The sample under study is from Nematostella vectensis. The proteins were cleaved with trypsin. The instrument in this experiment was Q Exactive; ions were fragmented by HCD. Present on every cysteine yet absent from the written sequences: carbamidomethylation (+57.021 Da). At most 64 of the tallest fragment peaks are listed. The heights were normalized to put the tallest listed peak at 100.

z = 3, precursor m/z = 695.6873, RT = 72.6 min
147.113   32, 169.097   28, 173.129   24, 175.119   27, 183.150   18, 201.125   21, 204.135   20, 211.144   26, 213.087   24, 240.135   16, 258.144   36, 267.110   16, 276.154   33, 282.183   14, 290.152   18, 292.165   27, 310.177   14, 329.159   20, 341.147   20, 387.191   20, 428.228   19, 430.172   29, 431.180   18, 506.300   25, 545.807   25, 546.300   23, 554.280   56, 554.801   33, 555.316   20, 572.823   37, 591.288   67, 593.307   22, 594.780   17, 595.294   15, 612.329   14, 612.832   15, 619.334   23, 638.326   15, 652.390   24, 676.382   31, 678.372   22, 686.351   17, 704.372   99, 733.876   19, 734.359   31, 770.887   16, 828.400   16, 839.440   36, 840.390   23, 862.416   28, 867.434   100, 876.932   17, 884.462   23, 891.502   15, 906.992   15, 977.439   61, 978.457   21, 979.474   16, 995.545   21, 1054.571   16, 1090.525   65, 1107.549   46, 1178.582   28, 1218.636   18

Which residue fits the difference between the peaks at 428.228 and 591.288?
A gap of 163.060 fits tyrosine (Y), residue mass 163.063.

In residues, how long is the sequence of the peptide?
The peptide is 17 residues long.

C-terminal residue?
K, lysine.

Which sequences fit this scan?
RGDVYIYKLDQDTLEEK
Match probability: 99%
Next best: none found

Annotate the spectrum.
147.113 [y1], 258.144 [y2-H2O], 276.154 [y2], 292.165 [int. YK], 329.159 [b3], 387.191 [y3-H2O], 428.228 [b4], 545.807 [b9-H2O++], 546.300 [b9-NH3++], 554.801 [b9++], 591.288 [b5], 612.329 [b10++], 612.832 [b10++ 13C], 619.334 [y5], 676.382 [a6], 686.351 [b6-H2O], 704.372 [b6], 733.876 [b12++], 734.359 [y6], 839.440 [a7], 862.416 [y7], 867.434 [b7], 977.439 [y8], 995.545 [b8], 1090.525 [y9], 1218.636 [y10]

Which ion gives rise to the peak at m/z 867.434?
The ion b7 accounts for m/z 867.434: the first 7 residues (RGDVYIY), charge 1+.

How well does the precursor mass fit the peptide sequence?
theoretical_mz=695.6881; error=-1.2 ppm.